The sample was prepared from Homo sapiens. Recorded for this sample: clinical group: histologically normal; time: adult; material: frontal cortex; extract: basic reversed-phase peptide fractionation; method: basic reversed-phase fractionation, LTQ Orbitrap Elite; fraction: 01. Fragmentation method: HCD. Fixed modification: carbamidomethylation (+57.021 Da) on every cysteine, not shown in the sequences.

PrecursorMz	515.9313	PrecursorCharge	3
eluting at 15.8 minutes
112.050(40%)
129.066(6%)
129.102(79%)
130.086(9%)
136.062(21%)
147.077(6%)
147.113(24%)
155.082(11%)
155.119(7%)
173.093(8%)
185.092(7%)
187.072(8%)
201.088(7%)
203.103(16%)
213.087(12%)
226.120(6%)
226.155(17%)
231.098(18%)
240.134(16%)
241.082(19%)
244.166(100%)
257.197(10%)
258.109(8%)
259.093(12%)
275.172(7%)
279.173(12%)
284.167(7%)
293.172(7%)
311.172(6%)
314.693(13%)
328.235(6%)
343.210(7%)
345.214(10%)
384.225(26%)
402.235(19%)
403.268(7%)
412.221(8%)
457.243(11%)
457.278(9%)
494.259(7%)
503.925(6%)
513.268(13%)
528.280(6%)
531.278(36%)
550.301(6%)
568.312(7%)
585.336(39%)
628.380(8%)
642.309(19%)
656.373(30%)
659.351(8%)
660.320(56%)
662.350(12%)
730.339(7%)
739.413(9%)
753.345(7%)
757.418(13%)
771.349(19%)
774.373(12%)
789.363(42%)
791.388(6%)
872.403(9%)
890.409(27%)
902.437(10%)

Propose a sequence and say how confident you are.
{"KKAEGAATEEEGTPK": "99%"}

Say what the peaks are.
y2 244.166, b2++ 129.102, y6 660.320, y7 789.363, b6 585.336, y5 531.278, b7 656.373, y8 890.409, y4-H2O 384.225, y1 147.113, internal-EE-H2O 241.082, y4 402.235, y7-H2O 771.349, y6-H2O 642.309, internal-TE 231.098, y2-H2O 226.155, internal-TE-CO 203.103, b8 757.418, y5-H2O 513.268, internal-EE 259.093, internal-TE-H2O 213.087, internal-AT-H2O 155.082, b2 257.197, y3 345.214, b8-H2O 739.413, b4 457.278, y1-NH3 130.086, y8-H2O 872.403, internal-EG 187.072, a7 628.380, internal-AEG 258.109, internal-AT 173.093, b6++ 293.172, b6-H2O++ 284.167, b6-NH3 568.312, internal-AE 201.088, internal-GA 129.066, b3 328.235